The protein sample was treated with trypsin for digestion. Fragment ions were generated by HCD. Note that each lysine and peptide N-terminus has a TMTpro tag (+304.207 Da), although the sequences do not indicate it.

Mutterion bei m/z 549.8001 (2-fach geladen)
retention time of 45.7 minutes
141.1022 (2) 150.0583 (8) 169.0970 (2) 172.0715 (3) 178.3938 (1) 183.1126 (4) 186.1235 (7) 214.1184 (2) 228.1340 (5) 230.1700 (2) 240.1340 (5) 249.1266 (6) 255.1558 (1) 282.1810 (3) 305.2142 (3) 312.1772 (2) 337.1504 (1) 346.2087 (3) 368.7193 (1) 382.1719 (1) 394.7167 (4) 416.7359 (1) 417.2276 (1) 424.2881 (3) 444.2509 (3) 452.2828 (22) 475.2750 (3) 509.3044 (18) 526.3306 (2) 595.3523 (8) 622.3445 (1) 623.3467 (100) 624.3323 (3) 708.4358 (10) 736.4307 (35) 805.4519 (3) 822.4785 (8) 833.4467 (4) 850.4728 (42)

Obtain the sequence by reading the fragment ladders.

The precursor at m/z 549.8001 with charge 2+ has a neutral mass of 1097.586 Da.

From a start of one proton (1.007), the b ions read from the N-terminal end:
b1 452.2828: +451.2755 = F with the terminal +304.21
b2 509.3044: +57.0216 = G
b3 623.3467: +114.0423 = N
b4 736.4307: +113.0840 = L/I
b5 850.4728: +114.0421 = N
Subtract the last b ion from the whole peptide (MH+, less water): 230.11 = a mass that would fit E + T, or M + V

So far the sequence reads FGNLN<gap 230.11>, with masses in place of the unread parts. L is written for L/I.

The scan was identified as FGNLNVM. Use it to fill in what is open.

Gap 230.11 -> VM (230.109)
Peptide mass: 1097.586 Da (calculated).

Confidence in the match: high
Annotated peaks: {"623.3467": "b3+", "850.4728": "b5+", "736.4307": "b4+", "452.2828": "b1+", "509.3044": "b2+", "708.4358": "a4+", "150.0583": "y1+", "595.3523": "a3+", "822.4785": "a5+", "186.1235": "NV-CO internal", "249.1266": "y2+", "228.1340": "NL internal", "833.4467": "b5-NH3+", "424.2881": "a1+", "305.2142": "whole tag", "172.0715": "GN internal", "214.1184": "NV internal"}